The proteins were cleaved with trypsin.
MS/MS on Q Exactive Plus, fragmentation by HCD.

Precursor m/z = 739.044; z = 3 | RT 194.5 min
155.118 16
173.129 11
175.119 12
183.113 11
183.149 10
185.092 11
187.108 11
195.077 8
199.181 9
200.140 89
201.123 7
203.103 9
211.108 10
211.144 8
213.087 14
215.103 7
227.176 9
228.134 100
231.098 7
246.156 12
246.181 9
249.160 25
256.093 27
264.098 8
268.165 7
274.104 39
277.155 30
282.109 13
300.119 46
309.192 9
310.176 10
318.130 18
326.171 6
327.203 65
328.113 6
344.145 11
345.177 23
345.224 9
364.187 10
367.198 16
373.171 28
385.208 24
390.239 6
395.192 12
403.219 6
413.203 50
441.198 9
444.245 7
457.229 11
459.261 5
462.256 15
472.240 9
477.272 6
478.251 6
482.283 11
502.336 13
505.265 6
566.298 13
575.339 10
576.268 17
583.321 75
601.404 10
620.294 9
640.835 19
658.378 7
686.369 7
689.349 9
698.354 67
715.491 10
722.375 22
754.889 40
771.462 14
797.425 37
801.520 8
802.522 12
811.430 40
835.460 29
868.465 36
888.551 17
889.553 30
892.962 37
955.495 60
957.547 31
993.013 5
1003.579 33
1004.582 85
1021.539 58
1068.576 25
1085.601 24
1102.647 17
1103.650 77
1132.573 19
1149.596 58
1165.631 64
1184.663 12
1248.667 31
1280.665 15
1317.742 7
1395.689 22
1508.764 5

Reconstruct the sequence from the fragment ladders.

For precursor m/z 739.044 and charge 3+: neutral mass 2214.110 Da.

The y ions, taken from the C-terminus, build up from water plus a proton (19.018):
y1 175.119: +156.101 = R
y2 246.156: +71.037 = A
y3 345.224: +99.068 = V
y4 482.283: +137.059 = H
y6 698.354: +216.071 = possibly D + T, or E + S (order not shown)
y7 797.425: +99.071 = V
y8 868.465: +71.040 = A
y9 955.495: +87.030 = S
y10 1068.576: +113.081 = L/I
y11 1165.631: +97.055 = P
y12 1280.665: +115.034 = D
y13 1395.689: +115.024 = D
y14 1508.764: +113.075 = L/I
Delta (MH+ - last y): 706.35 = residues left unassigned

b series, read from the N-terminus, starting from a proton (1.007):
b2 231.098: +230.091 = possibly E + T, or M + V (order not shown)
b3 318.130: +87.032 = S

Given the precursor mass, the b ion at 318.130 and the y ion at 1508.764 break bonds that are 389.23 apart: residues left unassigned

Combined: {230.091}S{389.23}LDDPLSAV{216.071}HVAR. These steps give only the mass of each gap. I and L are not distinguished.

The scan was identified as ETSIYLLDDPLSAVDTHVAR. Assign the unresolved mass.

230.091 Da is ET, whose residues add up to 230.090.
389.23 Da is IYL, whose residues add up to 389.231.
216.071 Da is DT, whose residues add up to 216.075.
Calculated mass 2214.117 Da; observed 2214.110 Da.

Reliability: high
Annotated peaks: {"y1+": 175.119, "a2+": 203.103, "b2-H2O+": 213.087, "b2+": 231.098, "y2+": 246.156, "b3-H2O+": 300.119, "b3+": 318.130, "internal DPL": 326.171, "internal DDP": 328.113, "internal LDD": 344.145, "y3+": 345.224, "internal SIY": 364.187, "internal SAVD": 373.171, "internal IYL": 390.239, "b4-H2O+": 413.203, "internal LDDP": 441.198, "internal LLDD": 457.229, "internal SIYL": 477.272, "y9++": 478.251, "y4+": 482.283, "internal YLLD": 505.265, "b5-H2O+": 576.268, "y12++": 640.835, "b6-H2O+": 689.349, "y6+": 698.354, "y14++": 754.889, "y7+": 797.425, "y15++": 811.430, "y8+": 868.465, "y16++": 892.962, "y9+": 955.495, "y18++": 993.013, "y10+": 1068.576, "y11+": 1165.631, "y12+": 1280.665, "y13+": 1395.689, "y14+": 1508.764}